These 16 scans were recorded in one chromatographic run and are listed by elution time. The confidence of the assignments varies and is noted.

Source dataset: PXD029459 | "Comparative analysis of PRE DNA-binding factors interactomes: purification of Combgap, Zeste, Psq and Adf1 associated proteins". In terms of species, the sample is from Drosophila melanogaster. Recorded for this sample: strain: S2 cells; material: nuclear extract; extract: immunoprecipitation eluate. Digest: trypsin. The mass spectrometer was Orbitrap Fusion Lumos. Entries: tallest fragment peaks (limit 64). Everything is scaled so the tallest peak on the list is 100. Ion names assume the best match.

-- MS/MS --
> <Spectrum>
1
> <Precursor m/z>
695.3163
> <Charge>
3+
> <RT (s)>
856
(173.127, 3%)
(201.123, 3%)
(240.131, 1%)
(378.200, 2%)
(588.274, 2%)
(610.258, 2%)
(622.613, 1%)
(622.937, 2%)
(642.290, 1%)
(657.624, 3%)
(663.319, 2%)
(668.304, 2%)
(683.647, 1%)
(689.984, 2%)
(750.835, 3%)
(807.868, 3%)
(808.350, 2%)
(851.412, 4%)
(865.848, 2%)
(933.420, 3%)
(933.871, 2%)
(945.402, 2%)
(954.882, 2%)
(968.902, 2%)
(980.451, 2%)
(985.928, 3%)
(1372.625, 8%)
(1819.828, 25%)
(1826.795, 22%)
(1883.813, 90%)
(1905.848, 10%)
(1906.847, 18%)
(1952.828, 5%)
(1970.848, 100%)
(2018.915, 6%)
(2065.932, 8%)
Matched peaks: a(2) = 173.13, b(2) = 201.12, b(3)-H2O = 240.13, y(4) = 378.20, y(18)^3+ = 657.62, y(13)^2+ = 750.84, y(14)^2+ = 807.87, y(8) = 851.41, y(9) = 980.45, y(18)^2+ = 985.93, y(17)-CH4SO = 1819.83, y(16) = 1826.80, y(17) = 1883.81, y(18)-CH4SO = 1906.85, y(18)-H2O = 1952.83, y(18) = 1970.85
What it could be: {"ISGPDNHVM[+15.9949]HESEKESSGK": "probable, 90%"}
Modified residues: oxidation on M9
Molecular formula: C84H134N26O34S
Stretches of unproven order: P4-D5, H7-H10, S12-E15, S16-K19

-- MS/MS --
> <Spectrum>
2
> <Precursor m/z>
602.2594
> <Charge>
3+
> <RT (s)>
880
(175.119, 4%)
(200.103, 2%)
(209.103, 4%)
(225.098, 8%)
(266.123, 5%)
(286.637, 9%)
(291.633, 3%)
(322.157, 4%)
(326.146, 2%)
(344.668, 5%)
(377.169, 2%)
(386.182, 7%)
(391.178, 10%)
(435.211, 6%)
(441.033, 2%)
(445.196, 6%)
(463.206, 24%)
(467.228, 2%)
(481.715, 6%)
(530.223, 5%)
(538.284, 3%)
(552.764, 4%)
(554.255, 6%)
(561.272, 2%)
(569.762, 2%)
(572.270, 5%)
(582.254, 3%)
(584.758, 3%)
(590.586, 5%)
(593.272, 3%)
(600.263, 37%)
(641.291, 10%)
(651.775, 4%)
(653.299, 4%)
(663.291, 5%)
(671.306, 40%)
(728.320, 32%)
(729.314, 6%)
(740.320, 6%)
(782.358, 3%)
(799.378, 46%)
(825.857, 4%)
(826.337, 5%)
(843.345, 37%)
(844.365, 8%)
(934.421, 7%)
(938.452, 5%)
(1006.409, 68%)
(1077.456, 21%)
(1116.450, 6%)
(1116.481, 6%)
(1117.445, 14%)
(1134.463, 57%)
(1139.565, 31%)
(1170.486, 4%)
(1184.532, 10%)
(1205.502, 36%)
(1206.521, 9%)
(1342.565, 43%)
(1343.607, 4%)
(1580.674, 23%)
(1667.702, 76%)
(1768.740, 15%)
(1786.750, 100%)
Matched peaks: y(1) = 175.12, internal-AQ = 200.10, internal-HA = 209.10, b(2) = 225.10, b(5)-H2O^2+ = 291.63, b(3) = 326.15, b(7)-H2O^2+ = 391.18, a(4) = 435.21, b(4)-H2O = 445.20, b(4) = 463.21, y(3) = 467.23, b(8)^2+ = 481.72, b(9)-H2O^2+ = 530.22, y(4) = 554.26, a(5) = 572.27, b(5)-H2O = 582.25, b(5) = 600.26, y(5) = 641.29, b(6)-H2O = 653.30, b(6) = 671.31, y(6) = 728.32, y(12)^2+ = 740.32, y(7) = 843.35, y(8) = 1006.41, b(9) = 1077.46, y(9)-H2O = 1116.45, y(9)-NH3 = 1117.45, y(9) = 1134.46, y(10) = 1205.50, y(11) = 1342.57, y(13) = 1580.67, y(14) = 1667.70
What it could be: {"HSTHHAQYDSSSYER": "secure, 99%"}
Modified residues: none
Molecular formula: C75H105N25O28
Stretches of unproven order: Y13-E14

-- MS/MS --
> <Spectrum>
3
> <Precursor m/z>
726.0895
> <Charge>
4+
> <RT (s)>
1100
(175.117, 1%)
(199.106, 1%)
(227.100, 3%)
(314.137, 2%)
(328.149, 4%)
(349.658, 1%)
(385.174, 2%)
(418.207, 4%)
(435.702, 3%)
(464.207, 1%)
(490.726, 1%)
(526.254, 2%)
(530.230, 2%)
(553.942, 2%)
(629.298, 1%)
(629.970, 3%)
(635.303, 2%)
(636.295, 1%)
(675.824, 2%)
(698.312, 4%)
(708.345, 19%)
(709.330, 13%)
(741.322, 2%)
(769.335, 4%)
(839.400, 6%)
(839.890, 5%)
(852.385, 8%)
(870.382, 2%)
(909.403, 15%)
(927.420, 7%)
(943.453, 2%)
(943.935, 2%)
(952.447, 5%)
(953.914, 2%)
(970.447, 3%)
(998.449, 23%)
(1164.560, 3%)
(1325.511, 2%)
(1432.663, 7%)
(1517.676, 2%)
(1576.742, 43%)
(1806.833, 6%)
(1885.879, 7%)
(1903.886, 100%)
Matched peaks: y(1) = 175.12, internal-TP = 199.11, internal-EP = 227.10, b(5)^2+ = 314.14, internal-PET = 328.15, b(6)^2+ = 349.66, b(7)^2+ = 385.17, b(8)^2+ = 435.70, b(9)^2+ = 464.21, b(10)-H2O^2+ = 490.73, y(16)^3+ = 526.25, b(4) = 530.23, y(19)^3+ = 635.30, y(14)^2+ = 675.82, b(6) = 698.31, b(7) = 769.34, y(17)^2+ = 839.40, b(8)-H2O = 852.39, b(8) = 870.38, b(9)-H2O = 909.40, b(9) = 927.42, y(19)-H2O^2+ = 943.45, y(19)-NH3^2+ = 943.94, y(19)^2+ = 952.45, b(10) = 998.45, y(16) = 1576.74, y(18) = 1806.83, y(19)-H2O = 1885.88, y(19) = 1903.89
What it could be: {"RDEEPAATGAPETPEADGGGHTTSHAALR": "probable, 90%"}
Modified residues: none
Molecular formula: C118H185N39O47
Stretches of unproven order: R1-E4, P14-E15, A16-L28

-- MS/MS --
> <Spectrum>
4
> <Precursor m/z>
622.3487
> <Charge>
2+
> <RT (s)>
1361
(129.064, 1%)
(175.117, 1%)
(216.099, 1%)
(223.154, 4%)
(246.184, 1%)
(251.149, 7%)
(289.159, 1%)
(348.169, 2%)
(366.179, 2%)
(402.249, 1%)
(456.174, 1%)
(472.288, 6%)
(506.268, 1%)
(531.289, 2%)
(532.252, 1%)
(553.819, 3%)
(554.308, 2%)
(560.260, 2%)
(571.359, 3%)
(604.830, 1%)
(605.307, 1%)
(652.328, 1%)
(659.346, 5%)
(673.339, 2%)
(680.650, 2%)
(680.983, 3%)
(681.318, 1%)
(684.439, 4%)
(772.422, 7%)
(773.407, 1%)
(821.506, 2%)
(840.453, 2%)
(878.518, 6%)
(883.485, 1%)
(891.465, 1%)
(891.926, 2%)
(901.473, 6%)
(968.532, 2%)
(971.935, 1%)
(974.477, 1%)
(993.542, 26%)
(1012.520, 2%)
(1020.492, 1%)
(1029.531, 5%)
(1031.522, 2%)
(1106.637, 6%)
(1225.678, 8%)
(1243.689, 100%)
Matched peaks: y(1) = 175.12, a(2) = 223.15, b(2) = 251.15, b(3)-H2O = 348.17, b(3) = 366.18, y(7)-H2O^2+ = 402.25, y(4) = 472.29, y(10)^2+ = 553.82, b(5) = 560.26, y(5) = 571.36, b(6) = 673.34, y(6) = 684.44, b(7) = 772.42, y(7) = 821.51, y(8) = 878.52, b(9) = 968.53, y(9) = 993.54, y(10) = 1106.64, prec = 1243.69
What it could be: {"HLDGHLVPVTR": "secure, 99%"}
Modified residues: none
Molecular formula: C55H90N18O15
Stretches of unproven order: P8-V9

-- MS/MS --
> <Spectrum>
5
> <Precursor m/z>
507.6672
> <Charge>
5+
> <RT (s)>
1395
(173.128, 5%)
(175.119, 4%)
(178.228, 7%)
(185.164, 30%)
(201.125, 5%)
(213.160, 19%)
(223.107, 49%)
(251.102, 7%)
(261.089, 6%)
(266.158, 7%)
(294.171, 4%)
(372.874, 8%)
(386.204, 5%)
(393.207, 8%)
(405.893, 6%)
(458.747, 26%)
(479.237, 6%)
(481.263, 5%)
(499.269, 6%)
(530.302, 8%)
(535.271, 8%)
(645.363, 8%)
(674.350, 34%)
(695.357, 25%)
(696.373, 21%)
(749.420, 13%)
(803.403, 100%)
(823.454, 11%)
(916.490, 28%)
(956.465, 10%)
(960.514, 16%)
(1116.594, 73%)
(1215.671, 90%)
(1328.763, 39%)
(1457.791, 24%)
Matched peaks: internal-IS-CO = 173.13, y(1) = 175.12, internal-IV-CO = 185.16, internal-IS = 201.13, internal-IV = 213.16, a(2) = 223.11, b(2) = 251.10, internal-ME = 261.09, y(10)^3+ = 372.87, internal-ISGQ = 386.20, y(11)^3+ = 405.89, y(9)^2+ = 530.30, b(6) = 674.35, y(6) = 695.36, y(7) = 823.45, y(8) = 960.51, y(10) = 1116.59, y(11) = 1215.67, y(12) = 1328.76, y(13) = 1457.79
What it could be: {"SYGRPISGQMEIVGVHKPQHGTR": "secure, 99%"}
Modified residues: none
Molecular formula: C109H176N36O32S
Stretches of unproven order: S1-Y2, G3-I6, S7-M10, P18-T22

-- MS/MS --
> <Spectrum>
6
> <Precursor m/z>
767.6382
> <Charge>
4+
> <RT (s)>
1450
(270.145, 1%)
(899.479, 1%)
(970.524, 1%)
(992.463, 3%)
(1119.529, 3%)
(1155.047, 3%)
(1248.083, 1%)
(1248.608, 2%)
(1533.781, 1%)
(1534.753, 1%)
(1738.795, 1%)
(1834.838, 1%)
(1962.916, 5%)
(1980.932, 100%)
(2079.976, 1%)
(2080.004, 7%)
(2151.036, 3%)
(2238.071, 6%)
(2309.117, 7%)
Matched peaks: b(3)-H2O = 270.15, b(10)-H2O = 899.48, b(11)-H2O = 970.52, y(19)^2+ = 1119.53, y(20)^2+ = 1155.05, y(14)-NH3 = 1738.80, y(16)-H2O = 1962.92, y(16) = 1980.93, y(17) = 2080.00, y(18) = 2151.04, y(19) = 2238.07, y(20) = 2309.12
What it could be: {"ISSVSVSVASAVPQQQQQQHHQQHDSVK": "uncertain, 60%"}

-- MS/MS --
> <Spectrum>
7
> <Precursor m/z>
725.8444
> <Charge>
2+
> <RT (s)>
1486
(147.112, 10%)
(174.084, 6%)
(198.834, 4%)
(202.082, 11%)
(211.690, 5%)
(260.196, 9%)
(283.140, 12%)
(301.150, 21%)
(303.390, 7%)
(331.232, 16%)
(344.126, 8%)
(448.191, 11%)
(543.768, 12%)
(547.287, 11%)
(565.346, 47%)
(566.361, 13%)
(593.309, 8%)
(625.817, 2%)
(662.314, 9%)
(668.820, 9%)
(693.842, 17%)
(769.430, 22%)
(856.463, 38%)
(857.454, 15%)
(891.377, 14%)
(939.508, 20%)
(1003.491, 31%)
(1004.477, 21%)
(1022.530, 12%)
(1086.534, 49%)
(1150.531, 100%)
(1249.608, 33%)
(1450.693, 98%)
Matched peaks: y(1) = 147.11, a(2) = 174.08, b(2) = 202.08, y(2) = 260.20, b(3)-H2O = 283.14, b(3) = 301.15, y(3) = 331.23, y(5) = 565.35, y(12)^2+ = 668.82, prec-CH4SO^2+ = 693.84, y(7) = 769.43, y(8) = 856.46, y(9) = 1003.49, y(10)-CH4SO = 1086.53, y(10) = 1150.53, y(11) = 1249.61
What it could be: {"NSVM[+15.9949]M[+15.9949]SGFPHAIK": "secure, 99%"}
Modified residues: oxidation on M4 and oxidation on M5
Molecular formula: C62H99N17O19S2
Stretches of unproven order: G7-F8, P9-H10

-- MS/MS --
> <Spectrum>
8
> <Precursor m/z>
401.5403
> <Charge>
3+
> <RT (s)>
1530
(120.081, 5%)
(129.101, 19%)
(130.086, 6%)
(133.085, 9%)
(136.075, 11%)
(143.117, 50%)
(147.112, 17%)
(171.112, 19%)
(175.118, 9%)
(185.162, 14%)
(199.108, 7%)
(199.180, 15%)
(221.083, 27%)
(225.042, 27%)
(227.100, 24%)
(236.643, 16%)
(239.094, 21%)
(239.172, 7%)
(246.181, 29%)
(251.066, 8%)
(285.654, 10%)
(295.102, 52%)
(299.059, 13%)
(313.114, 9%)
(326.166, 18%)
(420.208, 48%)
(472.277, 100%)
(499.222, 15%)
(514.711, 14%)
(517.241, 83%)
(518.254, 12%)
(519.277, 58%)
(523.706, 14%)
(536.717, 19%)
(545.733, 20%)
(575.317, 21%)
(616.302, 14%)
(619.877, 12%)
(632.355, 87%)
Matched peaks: y(1)-H2O = 129.10, y(1)-NH3 = 130.09, y(1) = 147.11, y(4)^2+ = 236.64, y(2) = 246.18, y(4) = 472.28, b(4)-H2O = 499.22, b(4) = 517.24, b(5) = 616.30
What it could be: {"KWSDVDPEVK": "secure, 99%"}
Modified residues: none
Molecular formula: C54H83N13O18
Stretches of unproven order: K1-D4, P7-E8

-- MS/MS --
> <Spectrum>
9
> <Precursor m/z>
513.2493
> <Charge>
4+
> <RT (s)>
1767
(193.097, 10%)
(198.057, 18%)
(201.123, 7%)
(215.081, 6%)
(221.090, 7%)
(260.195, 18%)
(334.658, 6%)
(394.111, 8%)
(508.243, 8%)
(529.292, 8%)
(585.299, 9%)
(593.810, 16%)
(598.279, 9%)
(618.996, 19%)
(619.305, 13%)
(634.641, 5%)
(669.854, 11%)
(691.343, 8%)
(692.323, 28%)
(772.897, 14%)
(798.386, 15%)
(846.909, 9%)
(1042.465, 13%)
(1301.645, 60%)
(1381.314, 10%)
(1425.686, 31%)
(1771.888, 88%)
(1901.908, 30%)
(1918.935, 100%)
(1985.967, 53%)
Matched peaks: y(2) = 260.20, b(3) = 394.11, y(8)^2+ = 529.29, y(9)-NH3^2+ = 585.30, y(9)^2+ = 593.81, y(10) = 1301.65, y(14) = 1771.89
What it could be: {"M[+15.9949]MDLNKDEFIDRHELK": "uncertain, 50%", "MM[+15.9949]DLNKDEFIDRHELK": "uncertain, 40%"}

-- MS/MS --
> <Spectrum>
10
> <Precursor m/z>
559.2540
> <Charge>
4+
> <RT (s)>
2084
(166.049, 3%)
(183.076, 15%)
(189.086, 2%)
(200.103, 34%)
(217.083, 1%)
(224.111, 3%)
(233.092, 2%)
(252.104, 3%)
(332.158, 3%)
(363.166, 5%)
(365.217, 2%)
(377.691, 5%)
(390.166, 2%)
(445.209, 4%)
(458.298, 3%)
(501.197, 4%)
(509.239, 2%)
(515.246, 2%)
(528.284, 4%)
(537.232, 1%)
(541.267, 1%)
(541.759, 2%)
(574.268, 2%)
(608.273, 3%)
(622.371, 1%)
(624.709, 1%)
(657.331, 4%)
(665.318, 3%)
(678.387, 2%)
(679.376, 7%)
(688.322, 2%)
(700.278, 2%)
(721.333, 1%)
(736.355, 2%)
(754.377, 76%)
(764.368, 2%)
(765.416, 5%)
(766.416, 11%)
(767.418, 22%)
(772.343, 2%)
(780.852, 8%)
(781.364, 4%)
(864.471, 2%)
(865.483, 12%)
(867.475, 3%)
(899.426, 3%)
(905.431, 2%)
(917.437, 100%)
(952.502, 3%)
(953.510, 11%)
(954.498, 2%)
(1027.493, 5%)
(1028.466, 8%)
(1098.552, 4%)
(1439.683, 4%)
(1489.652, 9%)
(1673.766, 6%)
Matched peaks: a(2) = 189.09, b(2) = 217.08, y(9)^2+ = 574.27, y(11)^2+ = 688.32, y(13)-NH3^2+ = 772.34, y(13)^2+ = 780.85, y(12) = 1489.65, y(14) = 1673.77
What it could be: {"DTADSALANEVDDHRDQFSK": "probable, 90%"}
Modified residues: none
Molecular formula: C91H140N28O38
Stretches of unproven order: D1-T2, A3-A6, E10-V11, D12-K20
Likely interfering peptide: AQYPEYFAK, charge 2, m/z 558.77; its peaks: b(2) = 200.10, b(3) = 363.17, y(3) = 365.22, y(4) = 528.28, y(6) = 754.38, y(7) = 917.44

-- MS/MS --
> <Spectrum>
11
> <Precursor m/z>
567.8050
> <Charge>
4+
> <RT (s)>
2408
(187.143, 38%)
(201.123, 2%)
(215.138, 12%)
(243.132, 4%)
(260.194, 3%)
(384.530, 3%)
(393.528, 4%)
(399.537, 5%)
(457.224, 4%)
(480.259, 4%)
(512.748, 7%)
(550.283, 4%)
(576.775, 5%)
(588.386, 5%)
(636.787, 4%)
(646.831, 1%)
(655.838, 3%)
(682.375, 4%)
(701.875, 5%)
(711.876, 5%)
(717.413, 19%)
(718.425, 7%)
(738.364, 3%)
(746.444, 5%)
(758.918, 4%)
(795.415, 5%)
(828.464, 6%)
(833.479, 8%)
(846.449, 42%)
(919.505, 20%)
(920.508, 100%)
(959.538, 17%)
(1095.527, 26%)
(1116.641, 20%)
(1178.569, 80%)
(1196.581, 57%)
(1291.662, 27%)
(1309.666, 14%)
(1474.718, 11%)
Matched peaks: y(3)^2+ = 187.14, internal-TI = 215.14, internal-LE = 243.13, y(2) = 260.19, b(11)^3+ = 399.54, b(9)^2+ = 512.75, b(5)-NH3 = 550.28, b(12)-NH3^2+ = 646.83, b(13)^2+ = 711.88, y(6) = 717.41, y(7) = 846.45, y(8) = 959.54, b(10) = 1095.53, b(11)-H2O = 1178.57, b(11) = 1196.58, b(12)-H2O = 1291.66, b(12) = 1309.67
What it could be: {"KPFGHNQSQATILEENTILK": "probable, 90%"}
Modified residues: none
Molecular formula: C100H162N28O32
Stretches of unproven order: K1-Q9, E15-T17, L19-K20

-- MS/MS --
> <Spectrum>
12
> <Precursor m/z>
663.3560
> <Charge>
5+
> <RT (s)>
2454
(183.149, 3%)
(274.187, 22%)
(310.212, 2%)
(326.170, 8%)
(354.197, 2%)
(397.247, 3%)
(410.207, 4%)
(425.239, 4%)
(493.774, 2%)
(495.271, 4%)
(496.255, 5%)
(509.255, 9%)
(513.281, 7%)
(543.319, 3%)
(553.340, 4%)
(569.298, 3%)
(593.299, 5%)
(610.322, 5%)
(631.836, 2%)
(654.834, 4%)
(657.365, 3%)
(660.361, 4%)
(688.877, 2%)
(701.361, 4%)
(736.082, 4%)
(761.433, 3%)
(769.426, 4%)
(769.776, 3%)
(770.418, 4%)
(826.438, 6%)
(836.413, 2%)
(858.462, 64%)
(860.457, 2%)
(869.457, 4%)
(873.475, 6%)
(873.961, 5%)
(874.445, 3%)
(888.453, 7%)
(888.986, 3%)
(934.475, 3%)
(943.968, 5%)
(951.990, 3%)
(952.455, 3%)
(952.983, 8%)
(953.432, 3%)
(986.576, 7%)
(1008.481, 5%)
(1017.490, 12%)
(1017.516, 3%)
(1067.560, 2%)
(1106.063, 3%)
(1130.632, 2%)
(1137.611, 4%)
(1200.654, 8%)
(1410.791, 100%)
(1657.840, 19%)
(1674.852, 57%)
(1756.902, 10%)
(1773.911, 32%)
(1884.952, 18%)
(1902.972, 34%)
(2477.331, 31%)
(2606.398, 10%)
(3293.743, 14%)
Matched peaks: y(2) = 274.19, internal-VEP = 326.17, b(6)^2+ = 354.20, b(7)-NH3^2+ = 410.21, internal-PIDV = 425.24, b(4)-H2O = 495.27, b(4)-NH3 = 496.26, b(4) = 513.28, y(10)^2+ = 543.32, b(5)-NH3 = 593.30, b(5) = 610.32, y(12)^2+ = 657.37, y(6) = 660.36, b(12)^2+ = 688.88, y(20)^3+ = 736.08, y(14)^2+ = 770.42, y(23)^3+ = 826.44, b(7) = 836.41, y(8) = 858.46, y(24)^3+ = 869.46, b(17)^2+ = 951.99, y(9) = 986.58, b(9) = 1008.48, b(20)-NH3^2+ = 1106.06, y(11) = 1200.65, y(13) = 1410.79, b(15)-NH3 = 1657.84, b(15) = 1674.85, b(16)-NH3 = 1756.90, b(16) = 1773.91, b(17)-H2O = 1884.95, b(17) = 1902.97, y(23) = 2477.33, y(24) = 2606.40
What it could be: {"QIRDPPEGDVIRPSNVEPIDVKPTVTADVR": "secure, 99%"}
Modified residues: none
Molecular formula: C143H238N42O48
Stretches of unproven order: Q1-D4, G8-D9, I11-R12, P13-N15, P23-T24, V25-D28, V29-R30

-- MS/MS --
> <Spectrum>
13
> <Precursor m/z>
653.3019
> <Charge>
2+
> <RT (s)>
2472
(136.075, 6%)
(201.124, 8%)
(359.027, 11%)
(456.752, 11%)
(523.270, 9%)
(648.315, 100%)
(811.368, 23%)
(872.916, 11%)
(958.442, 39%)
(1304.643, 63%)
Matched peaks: Imm-Y = 136.08, b(2) = 201.12, y(6) = 648.32, y(7) = 811.37, y(8) = 958.44
What it could be: {"LSM[+15.9949]FYPMSTGR": "probable, 90%"}
Modified residues: oxidation on M3
Molecular formula: C57H88N14O17S2
Stretches of unproven order: L1-S2, P6-R11

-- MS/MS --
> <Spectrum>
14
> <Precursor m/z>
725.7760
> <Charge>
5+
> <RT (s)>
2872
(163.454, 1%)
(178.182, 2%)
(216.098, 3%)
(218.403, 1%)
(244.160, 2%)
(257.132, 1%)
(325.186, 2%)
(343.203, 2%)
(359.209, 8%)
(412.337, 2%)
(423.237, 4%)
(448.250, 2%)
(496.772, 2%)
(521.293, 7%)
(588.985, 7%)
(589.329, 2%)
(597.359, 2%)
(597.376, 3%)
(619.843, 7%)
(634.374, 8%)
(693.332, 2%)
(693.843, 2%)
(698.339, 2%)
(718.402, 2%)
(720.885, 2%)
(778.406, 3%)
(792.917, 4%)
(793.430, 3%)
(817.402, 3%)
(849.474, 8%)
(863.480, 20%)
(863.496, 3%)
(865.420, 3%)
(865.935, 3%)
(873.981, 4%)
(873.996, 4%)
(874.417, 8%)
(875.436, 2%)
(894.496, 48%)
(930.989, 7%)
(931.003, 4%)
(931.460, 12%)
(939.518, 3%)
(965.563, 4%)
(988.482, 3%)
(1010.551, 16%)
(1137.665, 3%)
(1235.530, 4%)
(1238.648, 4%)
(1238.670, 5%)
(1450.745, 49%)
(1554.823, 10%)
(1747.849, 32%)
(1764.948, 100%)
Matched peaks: internal-TN = 216.10, internal-NLP = 325.19, b(7)-H2O^2+ = 359.21, b(8)-H2O^2+ = 423.24, b(9)-H2O^2+ = 496.77, b(5) = 521.29, y(17)^3+ = 588.99, y(5) = 597.38, b(11)^2+ = 619.84, b(6) = 634.37, b(7)-NH3 = 718.40, y(14)^2+ = 720.89, b(14)^2+ = 817.40, b(8) = 863.48, b(15)-H2O^2+ = 865.42, y(17)-H2O^2+ = 873.98, b(15)^2+ = 874.42, y(8) = 894.50, y(18)-NH3^2+ = 931.00, y(18)^2+ = 939.52, b(9) = 1010.55, b(11) = 1238.67, y(15) = 1554.82, b(15) = 1747.85, y(17) = 1764.95
What it could be: {"RHAGVLTQFVEM[+15.9949]M[+15.9949]TNLPLNTTTATAPAEPQKPK": "probable, 90%"}
Modified residues: oxidation on M12 and oxidation on M13
Molecular formula: C157H258N44O50S2
Stretches of unproven order: R1-V5, T7-Q8, V10-E11, M12-T14, P17-L18, T20-A25, P26-E28, P29-K33

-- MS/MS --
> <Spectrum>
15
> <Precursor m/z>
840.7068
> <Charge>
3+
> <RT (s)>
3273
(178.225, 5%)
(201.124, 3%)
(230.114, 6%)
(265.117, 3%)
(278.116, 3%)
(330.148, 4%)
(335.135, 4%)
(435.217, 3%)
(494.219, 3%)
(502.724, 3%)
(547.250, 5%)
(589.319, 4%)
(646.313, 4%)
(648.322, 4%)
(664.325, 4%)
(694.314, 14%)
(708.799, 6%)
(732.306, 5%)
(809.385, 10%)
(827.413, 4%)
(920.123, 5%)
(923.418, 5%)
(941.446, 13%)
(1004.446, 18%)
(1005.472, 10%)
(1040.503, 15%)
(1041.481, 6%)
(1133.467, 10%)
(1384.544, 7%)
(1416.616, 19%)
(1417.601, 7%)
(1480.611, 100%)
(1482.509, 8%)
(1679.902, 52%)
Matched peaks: b(2) = 230.11, y(5)-H2O^2+ = 265.12, internal-YN = 278.12, internal-GYN = 335.14, b(4) = 494.22, y(5) = 547.25, b(6)-H2O = 646.31, b(6) = 664.33, y(6) = 694.31, y(12)-NH3^2+ = 732.31, b(7)-H2O = 809.39, b(8)-H2O = 923.42, b(8) = 941.45, b(9) = 1040.50, y(9) = 1133.47, y(12)-CH4SO = 1416.62, y(12) = 1480.61
What it could be: {"TQYTLGYNVPSYEYM[+15.9949]FNDGNK": "probable, 90%"}
Modified residues: oxidation on M15
Molecular formula: C113H158N26O38S
Stretches of unproven order: T1-Q2, Y3-T4, L5-G6, Y7-N8, P10-Y12, E13-M15, N17-K21

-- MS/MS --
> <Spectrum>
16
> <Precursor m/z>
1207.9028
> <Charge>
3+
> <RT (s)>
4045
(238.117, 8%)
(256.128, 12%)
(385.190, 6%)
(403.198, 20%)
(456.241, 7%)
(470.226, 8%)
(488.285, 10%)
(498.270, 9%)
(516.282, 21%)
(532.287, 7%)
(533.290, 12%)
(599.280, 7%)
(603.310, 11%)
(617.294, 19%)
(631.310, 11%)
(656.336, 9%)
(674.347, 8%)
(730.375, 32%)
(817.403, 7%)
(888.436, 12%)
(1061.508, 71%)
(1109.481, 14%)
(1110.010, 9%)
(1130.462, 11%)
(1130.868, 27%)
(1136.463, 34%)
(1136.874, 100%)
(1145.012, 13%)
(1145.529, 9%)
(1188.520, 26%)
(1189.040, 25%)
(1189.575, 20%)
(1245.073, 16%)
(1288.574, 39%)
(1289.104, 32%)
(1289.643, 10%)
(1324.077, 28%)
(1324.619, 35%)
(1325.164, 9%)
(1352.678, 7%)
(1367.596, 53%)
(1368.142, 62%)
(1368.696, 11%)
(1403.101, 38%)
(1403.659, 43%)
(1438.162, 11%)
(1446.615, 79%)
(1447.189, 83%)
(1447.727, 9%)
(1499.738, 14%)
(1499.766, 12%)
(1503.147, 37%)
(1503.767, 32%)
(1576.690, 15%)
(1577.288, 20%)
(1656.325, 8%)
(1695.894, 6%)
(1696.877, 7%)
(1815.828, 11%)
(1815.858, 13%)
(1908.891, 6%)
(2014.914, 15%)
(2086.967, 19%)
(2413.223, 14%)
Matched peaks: internal-PGT-H2O = 238.12, internal-PGT = 256.13, y(5) = 403.20, b(5) = 470.23, internal-PGTFL = 516.28, b(6)-H2O = 599.28, internal-PGTFLS = 603.31, b(6) = 617.29, b(7) = 730.38, b(8) = 817.40, b(9) = 888.44, y(11) = 1061.51, y(22)^2+ = 1109.48, y(23)^2+ = 1145.01, y(24)^2+ = 1188.52, y(25)^2+ = 1245.07, y(26)^2+ = 1288.57, y(13) = 1352.68, y(28)^2+ = 1367.60, y(30)-NH3^2+ = 1438.16, y(14) = 1499.74, y(18) = 1815.83, y(21) = 2086.97
What it could be: {"VDPGTFLSASASLSAMAAESGGDFYKPNSFNVGGGGR": "probable, 90%"}
Modified residues: none
Molecular formula: C157H237N43O54S
Stretches of unproven order: V1-T5, S10-A11, A17-E19, S20-D23, Y25-K26, P27-V32, G33-R37